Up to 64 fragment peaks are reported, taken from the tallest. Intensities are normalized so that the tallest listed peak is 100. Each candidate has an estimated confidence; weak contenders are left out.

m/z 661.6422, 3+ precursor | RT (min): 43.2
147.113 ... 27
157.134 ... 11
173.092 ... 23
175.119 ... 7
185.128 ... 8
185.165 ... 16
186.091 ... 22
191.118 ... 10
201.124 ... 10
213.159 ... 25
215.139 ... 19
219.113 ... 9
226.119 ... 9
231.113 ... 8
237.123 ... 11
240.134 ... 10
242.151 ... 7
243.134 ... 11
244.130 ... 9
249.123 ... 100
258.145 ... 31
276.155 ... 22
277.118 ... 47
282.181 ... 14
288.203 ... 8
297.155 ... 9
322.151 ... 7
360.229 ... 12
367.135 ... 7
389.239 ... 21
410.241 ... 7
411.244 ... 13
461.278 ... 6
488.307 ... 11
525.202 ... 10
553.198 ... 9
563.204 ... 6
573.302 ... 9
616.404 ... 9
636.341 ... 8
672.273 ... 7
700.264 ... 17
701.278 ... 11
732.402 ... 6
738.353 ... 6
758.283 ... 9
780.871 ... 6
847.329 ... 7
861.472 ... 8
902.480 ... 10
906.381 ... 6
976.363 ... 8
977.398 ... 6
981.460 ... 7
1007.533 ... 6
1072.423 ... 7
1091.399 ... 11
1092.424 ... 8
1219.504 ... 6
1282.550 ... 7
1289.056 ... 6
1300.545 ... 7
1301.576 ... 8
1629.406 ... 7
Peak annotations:
m/z 147.113: y1 +K
m/z 276.155: y2 +E
m/z 389.239: y3 +L
m/z 488.307: y4 +V
m/z 616.404: y5 +K
m/z 1007.533: y8 +FED
m/z 277.118: b2 +FE
m/z 258.145: y2-H2O
m/z 249.123: a2
m/z 367.135: internal NDH
Leading candidate: FEFADNDHFEDKVLEK
Reliability: strong, 90%
Close rivals: nothing close
Formula: C90H127N21O30 | Calculated mass: 1981.9058 Da | Explained intensity: 35% | Backbone bonds with an ion: 7 of 15 | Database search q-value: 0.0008 | Neutral mass: 1981.905 Da

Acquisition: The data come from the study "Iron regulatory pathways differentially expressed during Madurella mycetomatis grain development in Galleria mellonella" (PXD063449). The biological material was derived from Madurella mycetomatis. Experimental condition: strain: MM55; material: mycelia; treatment: iron limitation; time: 7 days; medium: iron-deplete yeast nitrogen base with glucose and glutamine, pH 6.5; extract: SDS lysate, FASP tryptic digest. Enzyme: trypsin. These are HCD spectra acquired on Q Exactive.